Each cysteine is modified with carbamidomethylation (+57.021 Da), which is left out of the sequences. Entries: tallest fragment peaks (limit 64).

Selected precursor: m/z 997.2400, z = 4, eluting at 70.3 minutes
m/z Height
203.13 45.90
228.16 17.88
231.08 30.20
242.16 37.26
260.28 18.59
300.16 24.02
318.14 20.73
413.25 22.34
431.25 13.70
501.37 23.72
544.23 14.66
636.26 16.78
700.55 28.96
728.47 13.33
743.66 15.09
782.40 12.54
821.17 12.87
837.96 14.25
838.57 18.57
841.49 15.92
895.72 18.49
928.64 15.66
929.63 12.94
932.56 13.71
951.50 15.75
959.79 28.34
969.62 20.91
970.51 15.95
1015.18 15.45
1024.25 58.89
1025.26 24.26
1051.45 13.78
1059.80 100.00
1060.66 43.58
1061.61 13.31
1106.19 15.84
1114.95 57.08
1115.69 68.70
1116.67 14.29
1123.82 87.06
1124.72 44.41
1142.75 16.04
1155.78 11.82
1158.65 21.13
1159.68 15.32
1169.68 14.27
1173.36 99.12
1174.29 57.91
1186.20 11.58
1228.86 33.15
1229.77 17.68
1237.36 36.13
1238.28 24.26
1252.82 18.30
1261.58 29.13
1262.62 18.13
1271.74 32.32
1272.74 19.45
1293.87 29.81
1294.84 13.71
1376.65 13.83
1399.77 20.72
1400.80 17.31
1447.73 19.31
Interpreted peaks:
| m/z | ion |
|---|---|
| 260.28 | y2 +IK |
| 501.37 | y4 +QL |
| 932.56 | y7 +RCD |
| 1261.58 | y10 +AEE |
| 1376.65 | y11 +D |
| 1447.73 | y12 +A |
| 838.57 | y14++ +N[Deamidated]L |
| 1024.25 | y17++ +EQD |
| 1059.80 | y18++ +A |
| 1123.82 | y19++ +Q |
| 1173.36 | y20++ +V |
| 1237.36 | y21++ +Q |
| 1186.20 | y30+++ |
| 1252.82 | y32+++ +SL |
| 231.08 | b2 +MV |
| 318.14 | b3 +S |
| 431.25 | b4 +L |
| 544.23 | b5 +L |
| 1158.65 | b10 |
| 1271.74 | b11 +L |
| 1399.77 | b12 +Q |
| 700.55 | b12++ |
| 821.17 | b14++ +LQ |
| 242.16 | y2-H2O |
| 300.16 | b3-H2O |
| 413.25 | b4-H2O |
| 203.13 | a2 |
| 1159.68 | b10 isotope |
| 1262.62 | y10 isotope |
| 1272.74 | b11 isotope |
| 1400.80 | b12 isotope |
Peptide call: MVSLLQEKNDLQLQVQAEQDN[Deamidated]LADAEERCDQLIK
Reliability: very low, 30%
Other candidates: MVSLLQEKNDLQLQVQAEQ[Deamidated]DNLADAEERCDQLIK (very low, 30%); MVSLLQEKNDLQLQVQ[Deamidated]AEQDNLADAEERCDQLIK (very low, 15%); MVSLLQEKNDLQLQ[Deamidated]VQAEQDNLADAEERCDQLIK (very low, 5%)
Same sequence; the site is what is uncertain.
Precursor neutral mass: 3984.931 Da

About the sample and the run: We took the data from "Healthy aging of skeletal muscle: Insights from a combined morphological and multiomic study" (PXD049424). Species sampled: Homo sapiens. Protease used: trypsin. Fragmentation was carried out by HCD, with Orbitrap Fusion Lumos as the instrument. The fragment scans are low resolution (about ±0.5 m/z).